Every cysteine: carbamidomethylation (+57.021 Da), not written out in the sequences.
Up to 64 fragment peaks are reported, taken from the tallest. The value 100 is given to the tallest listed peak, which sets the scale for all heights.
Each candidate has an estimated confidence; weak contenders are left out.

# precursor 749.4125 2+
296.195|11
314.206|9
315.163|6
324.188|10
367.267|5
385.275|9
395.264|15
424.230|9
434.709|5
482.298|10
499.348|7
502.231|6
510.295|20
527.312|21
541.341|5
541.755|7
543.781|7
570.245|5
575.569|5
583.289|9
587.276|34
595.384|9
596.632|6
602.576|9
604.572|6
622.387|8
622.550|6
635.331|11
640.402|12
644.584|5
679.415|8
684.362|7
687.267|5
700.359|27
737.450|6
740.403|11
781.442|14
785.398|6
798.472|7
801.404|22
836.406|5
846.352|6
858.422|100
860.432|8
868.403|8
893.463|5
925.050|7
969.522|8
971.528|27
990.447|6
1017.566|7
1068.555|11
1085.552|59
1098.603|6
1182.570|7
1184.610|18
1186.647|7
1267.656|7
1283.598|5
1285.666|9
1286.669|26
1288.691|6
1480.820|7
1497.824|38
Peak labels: 587.276 (y5); 700.359 (y6 +L); 801.404 (y7 +T); 858.422 (y8 +G); 971.528 (y9 +I); 1085.552 (y10 +N); 1184.610 (y11 +V); 1285.666 (y12 +T); 314.206 (b3 +VLT); 527.312 (b5 +VN); 640.402 (b6 +I); 798.472 (b8 +GT); 570.245 (y5-17); 1267.656 (y12-18); 296.195 (b3-18); 395.264 (b4-18); 510.295 (b5-17); 622.387 (b6-18); 679.415 (b7-18); 781.442 (b8-17); 740.403 (precursor-18(2+)); 1497.824 (precursor); 315.163 (int. TVN)
Candidates, best first:
  VLTVNIGTLPDEAR (0.99)
Mods: none; Mass error: -6.3 ppm; Intensity explained: 62%; Cleavages seen: 8 of 13; Observed mass: 1496.810 Da; Residues whose order the peaks leave open: V1-L2, P10-R14

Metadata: Digest: trypsin. The instrument in this experiment was timsTOF Pro.